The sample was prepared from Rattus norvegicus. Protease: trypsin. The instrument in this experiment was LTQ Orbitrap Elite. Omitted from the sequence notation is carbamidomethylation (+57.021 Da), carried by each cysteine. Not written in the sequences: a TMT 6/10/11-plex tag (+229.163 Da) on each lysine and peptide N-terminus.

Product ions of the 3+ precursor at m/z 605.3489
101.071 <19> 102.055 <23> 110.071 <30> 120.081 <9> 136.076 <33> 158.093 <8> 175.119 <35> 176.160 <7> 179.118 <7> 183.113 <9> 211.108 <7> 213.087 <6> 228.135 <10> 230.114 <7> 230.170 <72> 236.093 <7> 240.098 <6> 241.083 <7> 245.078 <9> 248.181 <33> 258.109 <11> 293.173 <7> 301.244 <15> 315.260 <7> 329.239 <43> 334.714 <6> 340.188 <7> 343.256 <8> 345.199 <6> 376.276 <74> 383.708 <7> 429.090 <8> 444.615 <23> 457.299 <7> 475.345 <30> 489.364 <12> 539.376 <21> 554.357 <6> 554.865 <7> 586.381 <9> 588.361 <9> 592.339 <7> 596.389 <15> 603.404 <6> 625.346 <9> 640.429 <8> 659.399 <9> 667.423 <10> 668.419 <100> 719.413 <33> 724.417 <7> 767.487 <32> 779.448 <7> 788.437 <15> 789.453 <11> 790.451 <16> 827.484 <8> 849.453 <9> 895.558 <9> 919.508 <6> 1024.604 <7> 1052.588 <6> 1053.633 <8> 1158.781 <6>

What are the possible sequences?
VPLEVQEADEVK (99%)

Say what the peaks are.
{"376.276": "y1", "475.345": "y2", "719.413": "y4", "790.451": "y5", "329.239": "b1", "539.376": "b3", "668.419": "b4", "767.487": "b5", "586.381": "y3-H2O", "301.244": "a1", "340.188": "int(PLE)", "101.071": "imm. Q", "102.055": "imm. E", "230.170": "tag ion"}

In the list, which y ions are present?
y1, y2, y4 and y5.

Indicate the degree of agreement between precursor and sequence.
Error in ppm: +0.5 (calculated m/z 605.3486).

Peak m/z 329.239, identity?
m/z 329.239 is labelled b1, which refers to the first residue (V), charge 1+.